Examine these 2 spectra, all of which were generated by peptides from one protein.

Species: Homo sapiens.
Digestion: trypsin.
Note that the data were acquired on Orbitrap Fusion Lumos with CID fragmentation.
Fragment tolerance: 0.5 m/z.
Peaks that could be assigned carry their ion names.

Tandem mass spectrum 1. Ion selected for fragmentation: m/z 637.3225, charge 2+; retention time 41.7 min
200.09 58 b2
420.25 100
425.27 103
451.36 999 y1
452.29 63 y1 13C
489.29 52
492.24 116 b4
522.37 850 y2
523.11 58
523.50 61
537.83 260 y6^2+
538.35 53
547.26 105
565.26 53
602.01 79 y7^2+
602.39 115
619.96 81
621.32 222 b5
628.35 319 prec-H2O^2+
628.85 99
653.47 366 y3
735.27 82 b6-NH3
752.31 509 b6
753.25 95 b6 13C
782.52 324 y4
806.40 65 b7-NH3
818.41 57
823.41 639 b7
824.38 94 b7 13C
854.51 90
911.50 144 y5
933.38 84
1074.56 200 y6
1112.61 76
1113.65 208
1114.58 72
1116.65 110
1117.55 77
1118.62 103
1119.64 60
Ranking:
- AQYEEMAK(tmtpro) (very high)

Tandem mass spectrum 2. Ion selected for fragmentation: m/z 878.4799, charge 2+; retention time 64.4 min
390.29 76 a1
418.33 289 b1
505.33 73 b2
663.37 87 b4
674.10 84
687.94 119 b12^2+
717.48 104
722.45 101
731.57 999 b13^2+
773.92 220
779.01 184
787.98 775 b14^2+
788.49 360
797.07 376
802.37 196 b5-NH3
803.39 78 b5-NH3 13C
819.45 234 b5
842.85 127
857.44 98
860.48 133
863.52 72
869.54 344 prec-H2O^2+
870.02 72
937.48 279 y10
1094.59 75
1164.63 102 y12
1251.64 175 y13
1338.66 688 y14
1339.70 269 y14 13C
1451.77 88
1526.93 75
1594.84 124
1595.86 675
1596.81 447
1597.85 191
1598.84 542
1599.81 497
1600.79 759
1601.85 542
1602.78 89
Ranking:
- (tmtpro)-LSSARPGGLGSSSLY (very high)

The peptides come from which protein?
Keratin, type II cytoskeletal 7 (KRT7, P08729).

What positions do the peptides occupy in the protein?
LSSARPGGLGSSSLY (26-40), AQYEEMAK (266-273).

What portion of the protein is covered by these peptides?
The peptides cover 23 of the 469 residues, i.e. 5%.